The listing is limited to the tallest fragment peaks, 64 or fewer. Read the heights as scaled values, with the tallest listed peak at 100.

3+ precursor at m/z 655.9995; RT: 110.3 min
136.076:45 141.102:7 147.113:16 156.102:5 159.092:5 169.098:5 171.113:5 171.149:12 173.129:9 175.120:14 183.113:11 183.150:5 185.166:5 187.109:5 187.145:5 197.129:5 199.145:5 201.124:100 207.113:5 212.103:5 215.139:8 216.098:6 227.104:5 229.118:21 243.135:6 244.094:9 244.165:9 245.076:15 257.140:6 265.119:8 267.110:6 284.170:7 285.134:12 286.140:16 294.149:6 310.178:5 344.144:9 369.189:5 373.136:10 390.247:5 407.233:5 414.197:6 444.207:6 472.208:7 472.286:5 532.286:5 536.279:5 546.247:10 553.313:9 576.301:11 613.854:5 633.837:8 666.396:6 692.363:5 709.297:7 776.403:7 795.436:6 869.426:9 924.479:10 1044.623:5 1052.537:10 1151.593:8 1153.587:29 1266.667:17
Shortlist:
#1 DLGADEVITQEELYSRK	0.99
PTMs: none | Formula: C84H136N22O32 | Calculated mass: 1964.9691 Da | Precursor error: +3.8 ppm | Matched intensity: 60% | Bond coverage: 12 of 16 | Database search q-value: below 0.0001 | Organism: Caenorhabditis elegans | Residues whose order the peaks leave open: D1-L2, A4-D5, E6-V7, S15-R16
Peak annotations: 201.124 (a2), 136.076 (immonium Y), 1153.587 (y9), 229.118 (b2), 1266.667 (y10), 147.113 (y1), 286.140 (b3), 245.076 (int(DE)), 1052.537 (y8), 373.136 (int(GADE)), 924.479 (y7), 344.144 (int(DEV)), 244.094 (int(GAD)), 553.313 (y4), 633.837 (y10²⁺), 215.139 (int(IT)), 472.208 (b5), 444.207 (a5), 666.396 (y5), 795.436 (y6), 243.135 (int(EL)), 171.113 (int(LG)), 536.279 (y4-NH3), 197.129 (int(IT-H2O)), 187.145 (int(IT-CO)), 390.247 (y3)

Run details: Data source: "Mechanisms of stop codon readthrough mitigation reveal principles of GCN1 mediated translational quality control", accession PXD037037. Species in the dataset: Caenorhabditis elegans and Homo sapiens. The sample was digested using trypsin. Instrument: Q Exactive HF, HCD.